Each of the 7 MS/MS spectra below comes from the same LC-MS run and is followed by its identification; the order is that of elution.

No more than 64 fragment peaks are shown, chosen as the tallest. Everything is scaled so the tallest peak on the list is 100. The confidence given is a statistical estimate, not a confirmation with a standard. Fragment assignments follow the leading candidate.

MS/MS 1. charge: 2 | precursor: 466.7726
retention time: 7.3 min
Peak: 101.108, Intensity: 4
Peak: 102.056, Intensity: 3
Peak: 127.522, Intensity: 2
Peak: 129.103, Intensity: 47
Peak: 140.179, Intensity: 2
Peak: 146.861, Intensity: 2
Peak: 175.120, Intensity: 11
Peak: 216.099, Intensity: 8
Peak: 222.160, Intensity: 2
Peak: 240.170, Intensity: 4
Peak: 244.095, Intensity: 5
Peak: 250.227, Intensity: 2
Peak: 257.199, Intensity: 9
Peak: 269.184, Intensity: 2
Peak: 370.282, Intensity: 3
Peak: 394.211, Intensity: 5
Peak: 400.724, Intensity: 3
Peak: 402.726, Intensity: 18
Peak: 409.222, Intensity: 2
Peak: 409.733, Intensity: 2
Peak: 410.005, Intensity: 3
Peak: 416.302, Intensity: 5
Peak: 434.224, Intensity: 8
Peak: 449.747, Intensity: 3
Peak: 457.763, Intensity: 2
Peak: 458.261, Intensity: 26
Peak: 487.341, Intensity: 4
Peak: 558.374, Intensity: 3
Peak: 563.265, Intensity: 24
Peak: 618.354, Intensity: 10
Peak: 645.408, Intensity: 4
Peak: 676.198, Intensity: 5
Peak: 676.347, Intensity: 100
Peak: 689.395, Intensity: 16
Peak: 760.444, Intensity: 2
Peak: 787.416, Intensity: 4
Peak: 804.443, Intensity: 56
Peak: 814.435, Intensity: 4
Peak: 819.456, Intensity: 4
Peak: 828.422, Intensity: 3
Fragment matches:
ion	m/z
y1+ +R	175.120
y3+ +QM	434.224
y4+ +E	563.265
y5+ +L	676.347
y6+ +K	804.443
y6++	402.726
b2+ +KK	257.199
b3+ +L	370.282
y6-NH3+	787.416
y6-NH3++	394.211
b2-NH3+	240.170
a1+	101.108
precursor-H2O++	457.763
precursor-NH3++	458.261
immonium E	102.056
Proposed sequence: KKLEQMR
Posterior probability: 0.99
Molecular formula: C39H73N13O11S; Theoretical neutral mass: 931.5273 Da; Precursor mass error: +3.6 ppm; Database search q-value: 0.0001; From protein: histidine kinase (SAMN02745219_00661, A0A1M6CFJ7)

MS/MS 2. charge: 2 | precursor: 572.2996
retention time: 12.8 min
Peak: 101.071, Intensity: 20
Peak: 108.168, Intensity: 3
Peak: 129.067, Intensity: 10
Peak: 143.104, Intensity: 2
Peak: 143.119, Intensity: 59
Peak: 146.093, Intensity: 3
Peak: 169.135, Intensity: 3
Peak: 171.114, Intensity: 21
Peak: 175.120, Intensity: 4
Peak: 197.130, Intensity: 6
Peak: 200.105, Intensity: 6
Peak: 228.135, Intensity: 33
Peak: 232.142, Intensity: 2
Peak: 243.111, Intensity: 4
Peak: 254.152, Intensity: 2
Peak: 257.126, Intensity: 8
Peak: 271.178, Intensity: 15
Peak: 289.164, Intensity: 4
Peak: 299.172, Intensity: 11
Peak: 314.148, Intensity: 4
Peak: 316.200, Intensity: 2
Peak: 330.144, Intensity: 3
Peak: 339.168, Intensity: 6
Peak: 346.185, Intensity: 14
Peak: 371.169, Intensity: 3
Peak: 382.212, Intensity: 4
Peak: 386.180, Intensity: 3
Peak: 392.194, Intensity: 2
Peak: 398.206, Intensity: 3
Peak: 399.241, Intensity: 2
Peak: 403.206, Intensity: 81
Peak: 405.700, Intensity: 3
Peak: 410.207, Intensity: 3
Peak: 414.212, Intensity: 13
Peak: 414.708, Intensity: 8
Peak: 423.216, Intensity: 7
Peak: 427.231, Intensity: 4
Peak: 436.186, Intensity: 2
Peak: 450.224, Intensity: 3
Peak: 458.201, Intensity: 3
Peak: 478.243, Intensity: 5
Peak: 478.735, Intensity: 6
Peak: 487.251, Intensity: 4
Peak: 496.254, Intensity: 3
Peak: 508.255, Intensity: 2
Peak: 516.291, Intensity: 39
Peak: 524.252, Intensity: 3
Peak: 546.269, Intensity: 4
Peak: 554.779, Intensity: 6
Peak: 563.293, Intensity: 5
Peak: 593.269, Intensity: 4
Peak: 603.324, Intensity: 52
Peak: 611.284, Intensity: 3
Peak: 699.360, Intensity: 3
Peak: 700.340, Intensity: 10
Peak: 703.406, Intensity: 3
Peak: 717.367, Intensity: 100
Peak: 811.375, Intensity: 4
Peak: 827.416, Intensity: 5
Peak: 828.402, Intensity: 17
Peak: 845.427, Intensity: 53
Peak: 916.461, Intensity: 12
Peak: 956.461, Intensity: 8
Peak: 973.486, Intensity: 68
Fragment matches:
ion	m/z
y1+ +R	175.120
y2+ +G	232.142
y3+ +G	289.164
y4+ +G	346.185
y5+ +G	403.206
y6+ +I	516.291
y7+ +S	603.324
y8+ +N	717.367
y9+ +Q	845.427
y9++	423.216
y10+ +A	916.461
y11+ +G	973.486
y11++	487.251
b2+ +GI	171.114
b3+ +G	228.135
b4+ +A	299.172
b5+ +Q	427.231
y5-NH3+	386.180
y8-H2O+	699.360
y8-NH3+	700.340
y9-H2O+	827.416
y9-NH3+	828.402
y9-H2O++	414.212
y9-NH3++	414.708
y10-NH3++	450.224
y11-NH3+	956.461
y11-H2O++	478.243
y11-NH3++	478.735
b5-NH3+	410.207
b6-NH3+	524.252
b7-NH3+	611.284
a2+	143.119
a4+	271.178
precursor-H2O++	563.293
GA internal	129.067
AQ internal	200.105
QN internal	243.111
GAQ internal	257.126
AQN internal	314.148
QNS internal	330.144
GAQN internal	371.169
immonium Q	101.071
Proposed sequence: GIGAQNSIGGGGR
Posterior probability: 0.99
Molecular formula: C45H78N18O17; Theoretical neutral mass: 1142.5792 Da; Precursor mass error: +4.7 ppm; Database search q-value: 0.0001; From protein: Histidine--tRNA ligase (hisS, A0A1M6IEE6)

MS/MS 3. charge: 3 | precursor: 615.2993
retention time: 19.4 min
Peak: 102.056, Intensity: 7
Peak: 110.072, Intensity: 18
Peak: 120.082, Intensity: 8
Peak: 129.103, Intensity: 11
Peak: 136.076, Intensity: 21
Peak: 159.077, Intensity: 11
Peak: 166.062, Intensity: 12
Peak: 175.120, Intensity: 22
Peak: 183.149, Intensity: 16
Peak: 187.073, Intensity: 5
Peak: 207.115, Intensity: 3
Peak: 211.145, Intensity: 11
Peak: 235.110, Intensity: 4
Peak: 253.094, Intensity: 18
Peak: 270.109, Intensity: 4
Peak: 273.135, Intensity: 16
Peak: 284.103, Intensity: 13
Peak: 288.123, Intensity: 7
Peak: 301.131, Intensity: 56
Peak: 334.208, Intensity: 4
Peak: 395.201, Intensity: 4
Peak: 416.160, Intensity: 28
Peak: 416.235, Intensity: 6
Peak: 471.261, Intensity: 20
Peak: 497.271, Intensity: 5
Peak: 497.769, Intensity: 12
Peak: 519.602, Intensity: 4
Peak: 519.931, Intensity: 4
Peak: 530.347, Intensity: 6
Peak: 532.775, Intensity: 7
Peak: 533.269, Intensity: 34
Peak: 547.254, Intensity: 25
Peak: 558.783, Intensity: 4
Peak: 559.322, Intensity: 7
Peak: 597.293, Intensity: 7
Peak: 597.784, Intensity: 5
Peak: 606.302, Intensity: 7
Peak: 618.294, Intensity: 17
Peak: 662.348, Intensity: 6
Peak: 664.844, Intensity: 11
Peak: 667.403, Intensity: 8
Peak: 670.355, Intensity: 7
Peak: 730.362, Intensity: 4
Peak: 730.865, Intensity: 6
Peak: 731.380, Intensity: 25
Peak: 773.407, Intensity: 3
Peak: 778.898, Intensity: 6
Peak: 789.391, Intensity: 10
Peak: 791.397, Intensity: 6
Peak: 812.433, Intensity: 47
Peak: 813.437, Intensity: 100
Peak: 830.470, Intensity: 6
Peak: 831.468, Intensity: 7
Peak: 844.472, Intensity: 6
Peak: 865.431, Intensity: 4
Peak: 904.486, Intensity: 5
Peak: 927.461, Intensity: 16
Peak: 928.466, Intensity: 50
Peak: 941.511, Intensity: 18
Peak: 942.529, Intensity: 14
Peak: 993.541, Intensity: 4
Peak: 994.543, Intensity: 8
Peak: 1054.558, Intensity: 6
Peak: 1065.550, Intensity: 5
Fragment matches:
ion	m/z
y1+ +R	175.120
y4+ +QVK	530.347
y5+ +H	667.403
y5++	334.208
y6+ +Y	830.470
y7+ +Y	993.541
y7++	497.271
y8++ +A	532.775
y10++ +TY	664.844
y11++ +M	730.362
y12++ +P	778.898
y12+++	519.602
b2+ +EG	187.073
b3+ +T	288.123
y6-NH3+	813.437
b3-H2O+	270.109
a1+	102.056
a2+	159.077
immonium H	110.072
immonium Y	136.076
y12+++ iso1	519.931
y11++ iso1	730.865
Proposed sequence: EGTPMTYAYYHQVKR
Posterior probability: 0.99
Molecular formula: C83H122N22O24S; Theoretical neutral mass: 1842.8723 Da; Precursor mass error: +2.0 ppm; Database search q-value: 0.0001

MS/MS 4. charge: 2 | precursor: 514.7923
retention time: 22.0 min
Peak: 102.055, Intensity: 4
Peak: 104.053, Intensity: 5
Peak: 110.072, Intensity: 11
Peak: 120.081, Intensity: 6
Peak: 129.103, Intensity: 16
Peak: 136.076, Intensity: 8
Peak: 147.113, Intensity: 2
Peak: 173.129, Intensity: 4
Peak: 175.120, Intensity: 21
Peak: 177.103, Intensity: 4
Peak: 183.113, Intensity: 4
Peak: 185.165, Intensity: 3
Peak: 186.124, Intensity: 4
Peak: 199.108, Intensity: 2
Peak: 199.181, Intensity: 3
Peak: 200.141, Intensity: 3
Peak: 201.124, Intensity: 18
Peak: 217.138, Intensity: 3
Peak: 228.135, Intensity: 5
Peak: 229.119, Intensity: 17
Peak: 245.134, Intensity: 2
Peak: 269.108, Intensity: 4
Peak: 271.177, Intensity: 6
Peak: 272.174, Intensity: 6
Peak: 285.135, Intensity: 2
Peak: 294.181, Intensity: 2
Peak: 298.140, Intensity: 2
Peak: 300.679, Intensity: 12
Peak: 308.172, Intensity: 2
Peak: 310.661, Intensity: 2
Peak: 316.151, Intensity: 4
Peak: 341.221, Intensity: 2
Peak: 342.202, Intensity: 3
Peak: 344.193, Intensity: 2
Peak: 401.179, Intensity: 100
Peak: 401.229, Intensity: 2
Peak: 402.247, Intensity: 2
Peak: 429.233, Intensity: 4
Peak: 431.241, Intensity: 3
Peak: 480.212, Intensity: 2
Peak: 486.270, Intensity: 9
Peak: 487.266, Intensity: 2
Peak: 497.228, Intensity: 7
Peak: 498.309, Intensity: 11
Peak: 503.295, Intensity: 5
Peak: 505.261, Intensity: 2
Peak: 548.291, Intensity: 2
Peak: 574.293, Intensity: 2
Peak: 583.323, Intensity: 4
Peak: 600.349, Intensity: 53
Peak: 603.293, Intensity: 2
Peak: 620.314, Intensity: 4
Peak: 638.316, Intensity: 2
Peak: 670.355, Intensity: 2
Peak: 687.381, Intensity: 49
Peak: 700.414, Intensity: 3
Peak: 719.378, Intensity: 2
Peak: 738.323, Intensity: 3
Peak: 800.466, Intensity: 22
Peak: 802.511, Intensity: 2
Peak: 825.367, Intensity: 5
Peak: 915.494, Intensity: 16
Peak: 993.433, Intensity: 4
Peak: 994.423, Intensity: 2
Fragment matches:
ion	m/z
y1+ +R	175.120
y3+ +IN	402.247
y4+ +T	503.295
y5+ +P	600.349
y5++	300.679
y6+ +S	687.381
y6++	344.193
y7+ +I	800.466
y8+ +D	915.494
b2+ +LD	229.119
b3+ +I	342.202
b4+ +S	429.233
y4-NH3+	486.270
y5-NH3+	583.323
y6-NH3+	670.355
a2+	201.124
PT internal	199.108
IN-CO internal	200.141
IN internal	228.135
DIS-H2O internal	298.140
DIS internal	316.151
Proposed sequence: LDISPTINR
Posterior probability: 0.98
Molecular formula: C44H77N13O15; Theoretical neutral mass: 1027.5662 Da; Precursor mass error: +3.7 ppm; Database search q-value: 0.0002; From protein: Acetyltransferase (SAMN02745219_00380, A0A1M6BBU5)

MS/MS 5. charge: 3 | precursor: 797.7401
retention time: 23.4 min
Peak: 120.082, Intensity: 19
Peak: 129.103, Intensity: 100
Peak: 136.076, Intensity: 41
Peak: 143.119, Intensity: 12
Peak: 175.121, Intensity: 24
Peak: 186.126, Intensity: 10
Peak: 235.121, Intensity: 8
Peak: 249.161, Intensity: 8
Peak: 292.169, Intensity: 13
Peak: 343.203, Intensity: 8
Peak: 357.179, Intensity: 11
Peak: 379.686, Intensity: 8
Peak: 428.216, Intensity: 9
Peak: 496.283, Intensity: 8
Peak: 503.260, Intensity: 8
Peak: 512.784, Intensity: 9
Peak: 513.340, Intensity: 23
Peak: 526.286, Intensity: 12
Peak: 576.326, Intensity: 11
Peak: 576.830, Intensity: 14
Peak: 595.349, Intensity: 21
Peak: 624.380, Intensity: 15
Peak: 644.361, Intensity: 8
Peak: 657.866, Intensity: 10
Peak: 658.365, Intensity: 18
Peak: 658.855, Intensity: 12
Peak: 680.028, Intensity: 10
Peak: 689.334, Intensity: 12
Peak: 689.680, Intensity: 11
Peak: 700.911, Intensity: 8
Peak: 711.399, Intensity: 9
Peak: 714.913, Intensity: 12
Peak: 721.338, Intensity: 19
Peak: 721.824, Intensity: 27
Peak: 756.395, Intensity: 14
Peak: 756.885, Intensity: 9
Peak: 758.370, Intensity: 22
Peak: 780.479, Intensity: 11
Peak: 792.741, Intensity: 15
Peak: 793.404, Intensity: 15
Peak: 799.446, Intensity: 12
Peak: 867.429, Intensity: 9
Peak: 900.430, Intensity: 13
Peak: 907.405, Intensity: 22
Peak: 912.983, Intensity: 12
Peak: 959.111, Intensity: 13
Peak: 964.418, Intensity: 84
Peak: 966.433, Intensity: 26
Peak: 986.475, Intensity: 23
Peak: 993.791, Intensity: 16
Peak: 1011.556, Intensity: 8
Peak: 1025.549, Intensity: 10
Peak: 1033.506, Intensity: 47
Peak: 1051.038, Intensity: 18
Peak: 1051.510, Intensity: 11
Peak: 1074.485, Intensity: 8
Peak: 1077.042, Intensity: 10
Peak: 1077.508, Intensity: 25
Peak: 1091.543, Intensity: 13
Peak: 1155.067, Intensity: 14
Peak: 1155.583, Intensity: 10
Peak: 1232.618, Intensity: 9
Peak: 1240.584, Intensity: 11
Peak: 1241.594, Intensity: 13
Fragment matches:
ion	m/z
y1+ +R	175.121
y5+	503.260
y7+ +SM	721.338
y9+ +GE	907.405
y10+ +G	964.418
y11+ +L	1077.508
y12+ +Y	1240.584
b2+ +KY	292.169
b4+ +PH	526.286
b10++	576.326
b11++ +Y	657.866
LGGE internal	357.179
immonium Y	136.076
b10++ iso1	576.830
y12+ iso1	1241.594
Proposed sequence: KYPHKPIMGVYLGGESMAEGAR
Posterior probability: 0.90
Molecular formula: C106H167N29O30S2; Theoretical neutral mass: 2390.1875 Da; Precursor mass error: +4.6 ppm; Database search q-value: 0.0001; From protein: Acetyltransferase (SAMN02745219_01243, A0A1M6ELP2)

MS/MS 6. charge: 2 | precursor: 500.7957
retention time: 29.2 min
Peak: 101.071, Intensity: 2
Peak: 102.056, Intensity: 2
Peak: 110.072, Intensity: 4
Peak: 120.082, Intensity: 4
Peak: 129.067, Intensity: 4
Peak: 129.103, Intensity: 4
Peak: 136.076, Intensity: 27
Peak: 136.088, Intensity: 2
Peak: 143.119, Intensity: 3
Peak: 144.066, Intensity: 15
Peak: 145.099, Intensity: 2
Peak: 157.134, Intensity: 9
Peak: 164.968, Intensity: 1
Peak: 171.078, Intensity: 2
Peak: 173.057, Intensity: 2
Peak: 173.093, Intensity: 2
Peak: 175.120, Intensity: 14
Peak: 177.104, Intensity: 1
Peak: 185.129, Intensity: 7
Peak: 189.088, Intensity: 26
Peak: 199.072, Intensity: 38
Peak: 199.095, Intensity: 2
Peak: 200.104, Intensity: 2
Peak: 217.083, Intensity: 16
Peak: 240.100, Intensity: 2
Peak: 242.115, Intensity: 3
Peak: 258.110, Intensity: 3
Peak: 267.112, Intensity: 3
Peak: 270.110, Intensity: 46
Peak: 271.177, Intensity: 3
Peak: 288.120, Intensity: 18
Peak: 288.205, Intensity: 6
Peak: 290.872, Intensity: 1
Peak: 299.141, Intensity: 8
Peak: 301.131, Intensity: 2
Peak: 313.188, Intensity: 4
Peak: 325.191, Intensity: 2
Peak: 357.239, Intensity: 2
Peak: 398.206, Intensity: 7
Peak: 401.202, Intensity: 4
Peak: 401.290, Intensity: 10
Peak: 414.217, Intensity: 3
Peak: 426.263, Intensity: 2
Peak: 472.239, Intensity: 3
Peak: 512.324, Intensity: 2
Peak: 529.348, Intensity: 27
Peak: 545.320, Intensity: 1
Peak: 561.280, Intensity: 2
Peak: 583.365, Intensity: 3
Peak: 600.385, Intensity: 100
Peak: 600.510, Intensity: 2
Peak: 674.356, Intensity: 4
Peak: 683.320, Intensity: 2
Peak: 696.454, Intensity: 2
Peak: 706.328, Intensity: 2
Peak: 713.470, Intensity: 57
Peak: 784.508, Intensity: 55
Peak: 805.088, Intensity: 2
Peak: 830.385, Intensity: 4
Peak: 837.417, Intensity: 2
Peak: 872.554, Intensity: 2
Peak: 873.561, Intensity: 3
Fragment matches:
ion	m/z
y1+ +R	175.120
y2+ +I	288.205
y3+ +I	401.290
y4+ +Q	529.348
y5+ +A	600.385
y6+ +L	713.470
y6++	357.239
y7+ +A	784.508
b2+ +DT	217.083
b3+ +A	288.120
b4+ +L	401.202
b5+ +A	472.239
y2-NH3+	271.177
y4-NH3+	512.324
y5-NH3+	583.365
b2-H2O+	199.072
b3-H2O+	270.110
a2+	189.088
TA-CO internal	145.099
AL-CO internal	157.134
TA internal	173.093
AL internal	185.129
AQ internal	200.104
LAQ internal	313.188
immonium Q	101.071
Proposed sequence: DTALAQIIR
Posterior probability: 0.99
Molecular formula: C43H77N13O14; Theoretical neutral mass: 999.5713 Da; Precursor mass error: +5.5 ppm; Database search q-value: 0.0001; From protein: Copper-exporting P-type ATPase (GFC01_02980, A0A6N7IMP0)

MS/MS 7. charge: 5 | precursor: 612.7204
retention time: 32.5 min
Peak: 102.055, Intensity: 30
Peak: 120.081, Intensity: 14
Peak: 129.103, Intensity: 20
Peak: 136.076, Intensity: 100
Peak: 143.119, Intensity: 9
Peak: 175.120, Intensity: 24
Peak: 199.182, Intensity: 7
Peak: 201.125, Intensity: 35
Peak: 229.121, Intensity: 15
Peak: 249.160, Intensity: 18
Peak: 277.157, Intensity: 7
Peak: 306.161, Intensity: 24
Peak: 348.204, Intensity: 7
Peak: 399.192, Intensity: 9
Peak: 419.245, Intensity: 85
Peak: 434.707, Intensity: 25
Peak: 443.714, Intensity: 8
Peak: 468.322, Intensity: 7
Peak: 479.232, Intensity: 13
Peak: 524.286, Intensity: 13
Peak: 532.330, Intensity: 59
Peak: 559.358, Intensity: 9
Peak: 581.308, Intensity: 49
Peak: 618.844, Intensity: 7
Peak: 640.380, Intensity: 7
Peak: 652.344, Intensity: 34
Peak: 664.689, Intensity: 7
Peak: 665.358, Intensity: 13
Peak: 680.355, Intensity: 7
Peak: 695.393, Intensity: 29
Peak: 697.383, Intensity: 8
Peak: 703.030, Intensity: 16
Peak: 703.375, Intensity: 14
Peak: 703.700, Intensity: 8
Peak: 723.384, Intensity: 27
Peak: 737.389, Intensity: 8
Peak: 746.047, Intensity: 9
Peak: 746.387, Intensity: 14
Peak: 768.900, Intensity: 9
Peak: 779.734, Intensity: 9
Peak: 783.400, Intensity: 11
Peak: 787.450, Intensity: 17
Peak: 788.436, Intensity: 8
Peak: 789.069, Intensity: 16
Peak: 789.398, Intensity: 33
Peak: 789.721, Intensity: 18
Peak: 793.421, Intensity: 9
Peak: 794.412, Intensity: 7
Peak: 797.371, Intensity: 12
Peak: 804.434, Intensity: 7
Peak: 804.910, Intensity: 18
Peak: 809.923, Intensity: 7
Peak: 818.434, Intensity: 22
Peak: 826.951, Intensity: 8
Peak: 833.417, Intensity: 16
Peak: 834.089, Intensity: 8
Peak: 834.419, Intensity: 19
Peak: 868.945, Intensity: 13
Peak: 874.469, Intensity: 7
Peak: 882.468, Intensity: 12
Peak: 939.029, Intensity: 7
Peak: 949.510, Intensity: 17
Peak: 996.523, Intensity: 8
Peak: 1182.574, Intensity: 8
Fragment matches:
ion	m/z
y1+ +R	175.120
y2+ +M	306.161
y3+ +I	419.245
y4+ +L	532.330
y5+ +Y	695.393
y5++	348.204
b6+	640.380
b7+ +F	787.450
b8+ +S	874.469
b11++ +KYA	618.844
b14++ +GNE	768.900
b15++ +V	818.434
b16++ +K	882.468
b17++ +I	939.029
b18++ +D	996.523
b18+++	664.689
b19+++ +D	703.030
b20+++ +E	746.047
b21+++ +E	789.069
b15-NH3++	809.923
a2+	129.103
YL-CO internal	249.160
YL internal	277.157
immonium E	102.055
immonium F	120.081
immonium Y	136.076
b20+++ iso1	746.387
b21+++ iso1	789.398
Proposed sequence: VGDRVLFSKYAGNEVKIDDEEYLIMR
Posterior probability: 0.99
Molecular formula: C136H215N35O43S; Theoretical neutral mass: 3058.5434 Da; Precursor mass error: +7.3 ppm; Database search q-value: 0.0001; From protein: Co-chaperonin GroES (groES, A0A1M6E6F8)
Probable second peptide in the scan: DIPETVTEASAAAGYVSR/3 at m/z 612.97, with b2+ 229.121, y4+ 524.286, y5+ 581.308, y6+ 652.344, y7+ 723.384, y12+ 1182.574

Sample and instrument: Species of origin: Desulfofundulus sp. TPOSR. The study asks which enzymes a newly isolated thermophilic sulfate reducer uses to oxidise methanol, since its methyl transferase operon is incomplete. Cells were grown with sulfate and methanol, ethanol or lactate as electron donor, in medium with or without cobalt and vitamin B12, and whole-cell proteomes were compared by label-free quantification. Sample details: strain: TPOSR (DSM 110707); genome: GCF_011393055.1; material: cells; treatment: lactate (20 mM) as electron donor; time: mid-exponential phase. The digest was prepared with trypsin. Spectra from Orbitrap Exploris 480, fragmentation method HCD.